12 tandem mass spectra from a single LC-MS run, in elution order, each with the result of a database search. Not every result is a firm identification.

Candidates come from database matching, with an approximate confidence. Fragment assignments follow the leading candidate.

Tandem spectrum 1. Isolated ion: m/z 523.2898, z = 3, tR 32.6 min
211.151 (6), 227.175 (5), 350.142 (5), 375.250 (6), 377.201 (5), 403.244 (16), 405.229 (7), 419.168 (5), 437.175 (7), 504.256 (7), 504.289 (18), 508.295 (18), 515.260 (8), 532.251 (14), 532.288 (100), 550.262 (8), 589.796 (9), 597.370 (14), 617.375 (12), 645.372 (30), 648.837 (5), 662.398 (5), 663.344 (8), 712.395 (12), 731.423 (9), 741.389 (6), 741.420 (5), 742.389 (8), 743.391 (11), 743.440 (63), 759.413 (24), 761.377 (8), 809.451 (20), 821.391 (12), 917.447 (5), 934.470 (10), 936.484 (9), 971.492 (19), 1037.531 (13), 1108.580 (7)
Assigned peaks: 597.370 is y5; 712.395 is y6 +D; 809.451 is y7 +P; 405.229 is y7^2+; 403.244 is b3 +RVF; 532.288 is b4 +E; 645.372 is b5 +I; 759.413 is b6 +N; 971.492 is b8 +PD; 515.260 is b4-NH3; 742.389 is b6-NH3; 375.250 is a3; 504.289 is a4; 617.375 is a5; 731.423 is a6; 227.175 is internal II; 437.175 is internal PDHS; 550.262 is internal PDHSI; 663.344 is internal PDHSII
Leading candidate: RVFEINPDHSIIK
Est. probability: 99%
Explained intensity: 59%
Bond coverage: 6 of 12
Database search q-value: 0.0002
Observed mass: 1566.848 Da

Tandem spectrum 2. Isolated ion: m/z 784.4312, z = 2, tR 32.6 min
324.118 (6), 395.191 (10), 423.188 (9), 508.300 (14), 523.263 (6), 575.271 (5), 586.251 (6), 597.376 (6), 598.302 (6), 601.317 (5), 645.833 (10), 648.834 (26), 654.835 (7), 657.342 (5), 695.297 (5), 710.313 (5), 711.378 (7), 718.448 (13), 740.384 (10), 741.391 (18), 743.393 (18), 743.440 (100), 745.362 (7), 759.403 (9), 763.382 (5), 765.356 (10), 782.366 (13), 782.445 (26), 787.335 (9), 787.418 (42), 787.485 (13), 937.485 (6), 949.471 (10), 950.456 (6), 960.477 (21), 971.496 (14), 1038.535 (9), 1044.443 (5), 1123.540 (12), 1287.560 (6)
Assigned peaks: 597.376 is y5; 759.403 is b6; 971.496 is b8 +PD; 598.302 is b10^2+ +HS; 654.835 is b11^2+ +I; 711.378 is b12^2+ +I; 741.391 is b6-H2O; 645.833 is b11-H2O^2+
Leading candidate: RVFEINPDHSIIK
Est. probability: 90%
Explained intensity: 15%
Bond coverage: 5 of 12
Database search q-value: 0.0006
Observed mass: 1566.848 Da

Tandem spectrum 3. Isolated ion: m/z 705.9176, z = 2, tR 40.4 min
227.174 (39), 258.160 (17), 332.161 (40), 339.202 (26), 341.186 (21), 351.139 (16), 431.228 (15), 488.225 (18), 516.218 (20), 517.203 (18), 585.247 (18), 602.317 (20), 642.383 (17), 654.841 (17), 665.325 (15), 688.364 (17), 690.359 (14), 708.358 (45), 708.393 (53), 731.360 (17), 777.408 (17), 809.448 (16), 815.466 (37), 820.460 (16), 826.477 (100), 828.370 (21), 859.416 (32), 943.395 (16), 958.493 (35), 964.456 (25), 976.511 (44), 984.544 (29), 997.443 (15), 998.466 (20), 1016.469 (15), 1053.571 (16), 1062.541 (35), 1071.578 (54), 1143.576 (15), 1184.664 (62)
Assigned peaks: 826.477 is y7; 984.544 is y9 +GT; 1071.578 is y10 +S; 1184.664 is y11 +I; 227.174 is b2 +II; 809.448 is y7-NH3; 1053.571 is y10-H2O; 339.202 is internal PIQ
Leading candidate: IIISGTPIQNNLK
Est. probability: 90%
Explained intensity: 31%
Bond coverage: 4 of 12
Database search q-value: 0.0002
Observed mass: 1409.821 Da

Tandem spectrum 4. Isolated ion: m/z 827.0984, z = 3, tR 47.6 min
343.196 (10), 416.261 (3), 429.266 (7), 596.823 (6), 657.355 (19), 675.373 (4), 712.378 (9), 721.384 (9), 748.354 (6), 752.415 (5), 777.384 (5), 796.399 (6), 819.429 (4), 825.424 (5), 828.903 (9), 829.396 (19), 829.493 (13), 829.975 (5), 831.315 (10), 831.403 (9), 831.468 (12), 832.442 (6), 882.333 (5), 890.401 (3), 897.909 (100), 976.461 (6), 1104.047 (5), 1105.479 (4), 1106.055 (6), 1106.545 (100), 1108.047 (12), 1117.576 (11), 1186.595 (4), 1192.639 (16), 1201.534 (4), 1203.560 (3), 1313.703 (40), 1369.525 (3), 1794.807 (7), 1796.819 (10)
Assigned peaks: 796.399 is y6; 1192.639 is y10; 596.823 is y10^2+; 752.415 is y13^2+ +PLT; 748.354 is b6; 976.461 is b8 +VE; 1186.595 is b10 +PL; 777.384 is b14-NH3^2+
Leading candidate: M[+15.9949]KETEIVEPLTPSVLQNLEHR
Est. probability: 90%
Explained intensity: 10%
Bond coverage: 5 of 20
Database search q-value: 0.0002
Observed mass: 2478.273 Da

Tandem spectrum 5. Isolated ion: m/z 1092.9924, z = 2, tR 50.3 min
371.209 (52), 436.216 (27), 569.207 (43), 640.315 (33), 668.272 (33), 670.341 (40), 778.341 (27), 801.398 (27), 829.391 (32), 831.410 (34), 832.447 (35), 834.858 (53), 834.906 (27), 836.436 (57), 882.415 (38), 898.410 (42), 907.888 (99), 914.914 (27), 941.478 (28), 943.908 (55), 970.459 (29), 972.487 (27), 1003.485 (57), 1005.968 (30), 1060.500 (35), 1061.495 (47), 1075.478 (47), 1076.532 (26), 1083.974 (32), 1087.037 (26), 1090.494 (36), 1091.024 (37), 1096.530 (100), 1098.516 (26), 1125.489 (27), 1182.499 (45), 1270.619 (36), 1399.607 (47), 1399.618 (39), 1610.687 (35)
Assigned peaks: 569.207 is y4; 668.272 is y5 +V; 1125.489 is y9; 1182.499 is y10 +G; 1610.687 is y14; 907.888 is y16^2+ +FG; 371.209 is b3 +IWA; 801.398 is b7; 1003.485 is b9 +TT; 1060.500 is b10 +G; 1083.974 is precursor-H2O^2+
Leading candidate: IWAFGPETTGPNM[+15.9949]VVDM[+15.9949]C[+57.0215]K
Est. probability: 90%
Explained intensity: 30%
Bond coverage: 7 of 18
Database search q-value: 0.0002
Taxon: Arabidopsis thaliana
Observed mass: 2183.970 Da

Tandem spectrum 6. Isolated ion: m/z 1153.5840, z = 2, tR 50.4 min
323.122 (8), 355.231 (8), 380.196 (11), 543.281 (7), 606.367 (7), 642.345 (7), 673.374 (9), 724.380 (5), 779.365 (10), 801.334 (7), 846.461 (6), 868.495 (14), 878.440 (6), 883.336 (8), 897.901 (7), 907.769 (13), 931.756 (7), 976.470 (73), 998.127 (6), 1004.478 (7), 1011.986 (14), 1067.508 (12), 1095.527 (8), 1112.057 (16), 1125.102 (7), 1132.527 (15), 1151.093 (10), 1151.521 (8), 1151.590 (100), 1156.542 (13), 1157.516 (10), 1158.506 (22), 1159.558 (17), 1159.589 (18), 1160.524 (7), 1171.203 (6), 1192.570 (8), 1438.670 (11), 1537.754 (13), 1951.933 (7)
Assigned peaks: 846.461 is y7; 1438.670 is y13; 1537.754 is y14 +V; 1951.933 is y18; 976.470 is y18^2+; 1011.986 is y19^2+ +A; 355.231 is b4; 606.367 is b7 +PPG; 868.495 is b9 +YV
Leading candidate: LIGAPPGYVGYEEGGQLTETVR
Est. probability: 90%
Explained intensity: 28%
Bond coverage: 6 of 21
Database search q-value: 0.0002
Observed mass: 2305.153 Da

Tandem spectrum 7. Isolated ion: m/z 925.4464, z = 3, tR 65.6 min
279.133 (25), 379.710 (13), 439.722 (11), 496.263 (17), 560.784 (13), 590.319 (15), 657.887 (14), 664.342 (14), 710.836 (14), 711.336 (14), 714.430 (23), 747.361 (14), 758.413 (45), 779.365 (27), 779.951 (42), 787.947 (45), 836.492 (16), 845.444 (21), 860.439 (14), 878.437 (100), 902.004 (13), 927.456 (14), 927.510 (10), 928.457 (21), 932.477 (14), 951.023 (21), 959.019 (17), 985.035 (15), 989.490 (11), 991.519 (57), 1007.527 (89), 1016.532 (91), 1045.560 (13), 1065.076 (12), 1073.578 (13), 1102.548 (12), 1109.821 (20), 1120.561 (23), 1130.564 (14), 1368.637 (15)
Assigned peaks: 747.361 is y6; 860.439 is y7 +I; 989.490 is y8 +E
Leading candidate: ESTDLSHSTGLVSELQTEISELDQR
Est. probability: 60%
Not ruled out: anything else (prob. 40%)
Observed mass: 2773.317 Da

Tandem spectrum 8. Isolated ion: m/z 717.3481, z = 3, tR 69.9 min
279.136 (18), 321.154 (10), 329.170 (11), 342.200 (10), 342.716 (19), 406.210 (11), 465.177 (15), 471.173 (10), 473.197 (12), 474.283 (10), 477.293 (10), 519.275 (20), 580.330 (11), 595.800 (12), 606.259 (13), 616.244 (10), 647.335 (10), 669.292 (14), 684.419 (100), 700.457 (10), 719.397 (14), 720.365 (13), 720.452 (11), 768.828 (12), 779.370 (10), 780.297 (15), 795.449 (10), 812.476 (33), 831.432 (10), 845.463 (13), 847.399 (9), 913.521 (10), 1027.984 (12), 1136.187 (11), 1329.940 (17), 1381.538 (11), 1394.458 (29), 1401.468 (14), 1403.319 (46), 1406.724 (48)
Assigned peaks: 474.283 is y3 +WLR; 684.419 is y5 +PI; 342.716 is y5^2+; 812.476 is y6 +Q; 913.521 is y7 +T; 465.177 is b3 +YWD; 780.297 is b5 +WE; 795.449 is y6-NH3; 473.197 is internal NETQ
Leading candidate: YWDWELTNETQPIWLR
Est. probability: 90%
Explained intensity: 33%
Bond coverage: 6 of 15
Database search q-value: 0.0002
Observed mass: 2149.022 Da

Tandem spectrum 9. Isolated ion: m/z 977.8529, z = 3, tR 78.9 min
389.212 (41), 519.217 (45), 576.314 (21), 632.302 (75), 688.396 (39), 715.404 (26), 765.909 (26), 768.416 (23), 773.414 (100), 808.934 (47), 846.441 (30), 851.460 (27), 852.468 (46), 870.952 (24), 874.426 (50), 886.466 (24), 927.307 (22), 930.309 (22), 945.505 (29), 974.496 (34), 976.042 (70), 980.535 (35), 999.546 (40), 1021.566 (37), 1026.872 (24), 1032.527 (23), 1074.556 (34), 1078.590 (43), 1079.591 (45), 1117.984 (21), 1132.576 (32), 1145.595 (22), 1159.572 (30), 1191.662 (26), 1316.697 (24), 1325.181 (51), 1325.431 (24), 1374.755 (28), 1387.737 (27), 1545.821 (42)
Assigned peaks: 389.212 is y3 +NQK; 688.396 is y6 +SVL; 851.460 is y7 +Y; 1021.566 is y9 +GI; 1078.590 is y10 +G; 1191.662 is y11 +L; 1545.821 is y15; 773.414 is y15^2+; 808.934 is y16^2+ +A; 715.404 is b6; 846.441 is b7 +M; 945.505 is b8 +V; 1074.556 is b9 +E; 1079.591 is y10 isotope
Leading candidate: LLEPVYMVEIQAPEGALGGIYSVLNQK
Est. probability: 90%
Explained intensity: 40%
Bond coverage: 12 of 26
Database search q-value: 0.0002
Observed mass: 2930.537 Da
Another precursor seems to contribute: AYIPVDQVINGEEVDQWVEILDNDR [z=3] - 519.217 is y4; 632.302 is y5; 874.426 is y7; 886.466 is b8; 999.546 is b9; 1159.572 is y9

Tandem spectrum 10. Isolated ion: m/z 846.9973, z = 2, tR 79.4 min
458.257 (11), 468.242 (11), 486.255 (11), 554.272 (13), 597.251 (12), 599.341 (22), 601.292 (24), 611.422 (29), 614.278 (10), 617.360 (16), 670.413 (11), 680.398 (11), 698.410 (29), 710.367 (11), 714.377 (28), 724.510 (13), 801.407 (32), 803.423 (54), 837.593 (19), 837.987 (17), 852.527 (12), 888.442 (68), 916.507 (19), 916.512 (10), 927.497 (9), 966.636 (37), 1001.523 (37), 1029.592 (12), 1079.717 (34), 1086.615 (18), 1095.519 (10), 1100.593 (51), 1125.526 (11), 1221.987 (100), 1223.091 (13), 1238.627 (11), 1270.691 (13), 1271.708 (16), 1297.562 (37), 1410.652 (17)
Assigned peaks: 611.422 is y5; 724.510 is y6 +I; 837.593 is y7 +I; 966.636 is y8 +E; 1079.717 is y9 +L; 614.278 is b5; 597.251 is b5-NH3; 837.987 is precursor-H2O^2+
Leading candidate: QDEQLLEIIPLILR
Est. probability: 90%
Explained intensity: 19%
Bond coverage: 5 of 13
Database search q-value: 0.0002
Observed mass: 1691.980 Da

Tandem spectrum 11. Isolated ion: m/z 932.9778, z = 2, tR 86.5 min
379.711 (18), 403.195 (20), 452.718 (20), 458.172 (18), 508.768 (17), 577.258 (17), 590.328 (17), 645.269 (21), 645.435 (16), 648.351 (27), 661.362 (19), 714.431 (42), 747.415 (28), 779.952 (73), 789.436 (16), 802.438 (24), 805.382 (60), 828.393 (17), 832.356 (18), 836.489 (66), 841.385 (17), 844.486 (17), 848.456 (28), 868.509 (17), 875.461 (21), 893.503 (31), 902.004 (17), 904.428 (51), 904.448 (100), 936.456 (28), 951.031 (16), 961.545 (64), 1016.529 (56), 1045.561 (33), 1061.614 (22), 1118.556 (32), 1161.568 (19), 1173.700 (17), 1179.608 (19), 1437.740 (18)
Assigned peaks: 648.351 is y5; 747.415 is y6 +V; 848.456 is y7 +T; 961.545 is y8 +L; 1173.700 is y10 +LV; 875.461 is y16^2+; 458.172 is b5-H2O
Leading candidate: DGMTATDLVLTVTQMLR
Est. probability: 90%
Explained intensity: 17%
Bond coverage: 6 of 16
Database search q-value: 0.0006
Taxon: Arabidopsis thaliana
Observed mass: 1863.941 Da

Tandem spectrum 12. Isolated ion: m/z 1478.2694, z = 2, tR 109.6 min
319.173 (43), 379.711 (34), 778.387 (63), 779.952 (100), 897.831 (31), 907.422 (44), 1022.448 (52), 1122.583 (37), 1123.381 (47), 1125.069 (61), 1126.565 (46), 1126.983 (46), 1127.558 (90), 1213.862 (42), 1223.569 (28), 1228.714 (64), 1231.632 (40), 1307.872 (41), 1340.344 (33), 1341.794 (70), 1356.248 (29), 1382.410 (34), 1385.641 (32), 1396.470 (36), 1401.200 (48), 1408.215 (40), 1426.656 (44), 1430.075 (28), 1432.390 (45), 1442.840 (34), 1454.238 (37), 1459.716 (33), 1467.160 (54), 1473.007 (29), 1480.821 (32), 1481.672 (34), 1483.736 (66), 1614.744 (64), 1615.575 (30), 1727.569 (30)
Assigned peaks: 319.173 is y3 +GSR; 778.387 is y7; 907.422 is y8 +E; 1022.448 is y9 +D; 1426.656 is y13; 1614.744 is y15 +TS; 1228.714 is b11; 1341.794 is b12 +L; 1442.840 is b13 +T
Leading candidate: DLVLLLFETALLTSGFSLDEPNTFGSR
Est. probability: 90%
Explained intensity: 27%
Bond coverage: 8 of 26
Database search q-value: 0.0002
Observed mass: 2954.524 Da

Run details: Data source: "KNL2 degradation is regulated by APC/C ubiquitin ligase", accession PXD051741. The sample under study is from Arabidopsis thaliana. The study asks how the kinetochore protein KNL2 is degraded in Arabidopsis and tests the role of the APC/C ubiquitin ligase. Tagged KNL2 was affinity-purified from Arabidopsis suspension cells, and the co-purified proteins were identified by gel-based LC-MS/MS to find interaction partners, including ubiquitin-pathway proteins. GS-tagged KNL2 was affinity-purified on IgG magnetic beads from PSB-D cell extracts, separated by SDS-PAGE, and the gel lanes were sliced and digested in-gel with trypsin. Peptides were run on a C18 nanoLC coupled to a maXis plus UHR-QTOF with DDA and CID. Conditions of this sample: extract: IgG bead affinity purification, in-gel tryptic digest. Proteolysis was carried out with trypsin. The instrument used was maXis.